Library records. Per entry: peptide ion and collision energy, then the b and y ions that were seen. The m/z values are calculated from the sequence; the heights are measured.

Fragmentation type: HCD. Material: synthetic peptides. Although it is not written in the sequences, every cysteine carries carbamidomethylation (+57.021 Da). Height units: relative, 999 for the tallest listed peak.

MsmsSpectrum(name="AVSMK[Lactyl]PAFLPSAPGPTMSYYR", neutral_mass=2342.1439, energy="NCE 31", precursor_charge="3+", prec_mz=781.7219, mz=[171.113, 175.119, 258.145, 379.199, 452.733, 459.213, 501.246, 536.250, 571.769, 588.278, 589.301, 685.363, 719.318, 820.366, 829.406, 878.444, 904.460, 917.419, 974.440, 1071.493, 1087.026, 1142.530], intensity=[192, 999, 363, 121, 29, 258, 405, 762, 86, 178, 266, 76, 350, 133, 49, 20, 266, 456, 397, 665, 73, 121], ion=["b2", "y1", "b3", "b7²⁺", "b8²⁺", "y7²⁺", "y3", "y9²⁺", "y10²⁺", "y4", "b5", "b13²⁺", "y5", "y6", "y15²⁺", "b17²⁺", "b8", "y7", "y8", "y9", "y19²⁺", "y10"])

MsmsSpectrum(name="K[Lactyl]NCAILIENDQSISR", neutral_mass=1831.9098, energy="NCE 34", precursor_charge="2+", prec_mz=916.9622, mz=[175.119, 262.151, 315.166, 410.201, 462.267, 590.326, 819.396, 948.438, 1061.522, 1174.606, 1287.690, 1358.727], intensity=[301, 78, 556, 82, 82, 399, 278, 694, 578, 999, 492, 263], ion=["y1", "y2", "b2", "y7²⁺", "y4", "y5", "y7", "y8", "y9", "y10", "y11", "y12"])

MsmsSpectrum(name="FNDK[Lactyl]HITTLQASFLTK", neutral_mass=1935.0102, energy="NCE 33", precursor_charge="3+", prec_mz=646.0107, mz=[147.113, 248.160, 262.119, 289.134, 298.176, 357.664, 361.245, 414.206, 464.730, 508.313, 515.254, 577.262, 595.345, 666.382, 714.321, 780.443, 794.441, 827.405, 837.957, 894.978, 895.460, 907.525, 928.452, 1008.572, 1029.500, 1109.620, 1142.584, 1222.704, 1359.763], intensity=[462, 536, 250, 70, 86, 77, 384, 101, 96, 231, 67, 67, 518, 999, 524, 52, 802, 289, 102, 175, 131, 332, 195, 256, 235, 469, 207, 174, 130], ion=["y1", "y2", "b2", "b4²⁺", "y5²⁺", "b5²⁺", "y3", "b6²⁺", "b7²⁺", "y4", "b8²⁺", "b4", "y5", "y6", "b5", "y13²⁺", "y7", "b6", "y14²⁺", "y15²⁺", "b15²⁺", "y8", "b7", "y9", "b8", "y10", "b9", "y11", "y12"])

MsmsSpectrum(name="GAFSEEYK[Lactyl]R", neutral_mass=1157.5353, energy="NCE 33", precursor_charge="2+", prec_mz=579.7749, mz=[129.066, 175.119, 276.134, 363.166, 375.235, 442.211, 515.746, 538.298, 551.264, 667.341, 796.384, 883.416, 1030.484], intensity=[51, 243, 71, 42, 94, 11, 25, 276, 24, 402, 484, 999, 150], ion=["b2", "y1", "b3", "b4", "y2", "y6²⁺", "y7²⁺", "y3", "y8²⁺", "y4", "y5", "y6", "y7"])

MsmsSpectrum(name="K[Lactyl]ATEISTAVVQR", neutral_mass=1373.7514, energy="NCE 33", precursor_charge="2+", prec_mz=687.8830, mz=[175.119, 272.160, 303.178, 373.208, 402.246, 501.314, 502.251, 552.306, 572.352, 615.335, 673.399, 702.367, 760.431, 873.515, 874.452, 1002.558, 1103.605, 1174.643], intensity=[119, 376, 58, 260, 141, 90, 135, 10, 124, 17, 216, 13, 929, 511, 12, 370, 999, 289], ion=["y1", "b2", "y2", "b3", "y3", "y4", "b4", "y10²⁺", "y5", "b5", "y6", "b6", "y7", "y8", "b8", "y9", "y10", "y11"])

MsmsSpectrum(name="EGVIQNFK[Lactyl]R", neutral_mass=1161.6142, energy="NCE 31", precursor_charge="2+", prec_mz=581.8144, mz=[175.119, 187.071, 286.140, 318.677, 375.235, 382.706, 399.224, 439.248, 488.782, 522.303, 527.282, 636.346, 641.325, 764.405, 877.489, 976.557, 988.510, 1033.579], intensity=[368, 520, 469, 6, 165, 32, 48, 68, 7, 233, 27, 601, 11, 999, 519, 40, 10, 21], ion=["y1", "b2", "b3", "y4²⁺", "y2", "y5²⁺", "b4", "y6²⁺", "y7²⁺", "y3", "b5", "y4", "b6", "y5", "y6", "y7", "b8", "y8"])

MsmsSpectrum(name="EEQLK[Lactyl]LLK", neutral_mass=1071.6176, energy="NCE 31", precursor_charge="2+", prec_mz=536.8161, mz=[147.113, 259.092, 260.197, 343.744, 373.281, 387.151, 407.773, 500.235, 573.397, 686.481, 700.351, 813.435, 814.540, 943.582], intensity=[999, 137, 522, 6, 511, 93, 45, 26, 748, 452, 75, 16, 297, 45], ion=["y1", "b2", "y2", "y5²⁺", "y3", "b3", "y6²⁺", "b4", "y4", "y5", "b5", "b6", "y6", "y7"])

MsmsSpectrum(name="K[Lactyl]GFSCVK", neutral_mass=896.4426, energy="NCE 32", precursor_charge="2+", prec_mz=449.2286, mz=[147.113, 246.181, 258.145, 405.213, 492.245, 697.334], intensity=[992, 288, 565, 632, 77, 999], ion=["y1", "y2", "b2", "b3", "b4", "y6"])

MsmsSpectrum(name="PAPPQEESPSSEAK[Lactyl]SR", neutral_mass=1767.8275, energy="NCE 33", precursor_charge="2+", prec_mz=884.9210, mz=[169.097, 175.119, 262.151, 266.150, 462.267, 467.235, 491.261, 510.751, 533.304, 620.304, 662.347, 703.823, 749.379, 752.350, 800.876, 836.395, 836.411, 933.464, 1020.496, 1149.538, 1278.581, 1406.639, 1503.692, 1600.745], intensity=[62, 30, 9, 10, 9, 12, 4, 4, 29, 4, 6, 10, 11, 97, 999, 19, 19, 132, 90, 71, 76, 29, 103, 14], ion=["b2", "y1", "y2", "b3", "y3", "y8²⁺", "b5", "y9²⁺", "y4", "b6", "y5", "y12²⁺", "y6", "y13²⁺", "y14²⁺", "y15²⁺", "y7", "y8", "y9", "y10", "y11", "y12", "y13", "y14"])